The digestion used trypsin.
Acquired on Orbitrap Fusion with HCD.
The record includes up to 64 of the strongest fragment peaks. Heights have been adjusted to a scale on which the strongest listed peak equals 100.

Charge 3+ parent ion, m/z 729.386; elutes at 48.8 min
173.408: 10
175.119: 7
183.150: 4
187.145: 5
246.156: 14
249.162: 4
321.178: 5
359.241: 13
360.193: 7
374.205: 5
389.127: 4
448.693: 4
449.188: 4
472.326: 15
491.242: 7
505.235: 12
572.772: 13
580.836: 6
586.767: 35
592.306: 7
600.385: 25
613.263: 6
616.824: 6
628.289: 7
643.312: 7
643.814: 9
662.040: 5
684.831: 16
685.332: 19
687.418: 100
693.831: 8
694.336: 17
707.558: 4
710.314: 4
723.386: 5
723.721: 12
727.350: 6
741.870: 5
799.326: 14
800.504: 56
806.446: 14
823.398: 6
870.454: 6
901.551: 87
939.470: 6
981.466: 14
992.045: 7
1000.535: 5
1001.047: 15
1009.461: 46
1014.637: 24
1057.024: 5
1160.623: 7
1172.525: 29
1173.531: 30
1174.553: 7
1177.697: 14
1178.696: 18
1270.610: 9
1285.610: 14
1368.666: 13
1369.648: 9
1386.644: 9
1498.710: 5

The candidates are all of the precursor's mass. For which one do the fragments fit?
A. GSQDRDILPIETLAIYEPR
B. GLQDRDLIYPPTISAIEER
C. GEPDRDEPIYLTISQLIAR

Select C (GEPDRDEPIYLTISQLIAR). Matched b and y ions stand at 1 for A, 2 for B and 19 for C.

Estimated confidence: confident
Fragment ions: y6 = 687.418; y8 = 901.551; y7 = 800.504; b9 = 1009.461; b10++ = 586.767; b10 M+1 = 1173.531; b10 = 1172.525; y5 = 600.385; y9 = 1014.637; b12-H2O++ M+1 = 685.332; y10 M+1 = 1178.696; b12-H2O++ = 684.831; y4 = 472.326; y10 = 1177.697; b7 = 799.326; a9 = 981.466; y2 = 246.156; b11 = 1285.610; y3 = 359.241; precursor-NH3+++ = 723.721; b9++ = 505.235; b11++ M+1 = 643.814; b12++ = 693.831; y17-NH3++ = 992.045; y1 = 175.119; b11++ = 643.312; y10-NH3++ = 580.836; internal PDRDE = 613.263; precursor-H2O+++ = 723.386; internal PDRDEP = 710.314; b8++ = 448.693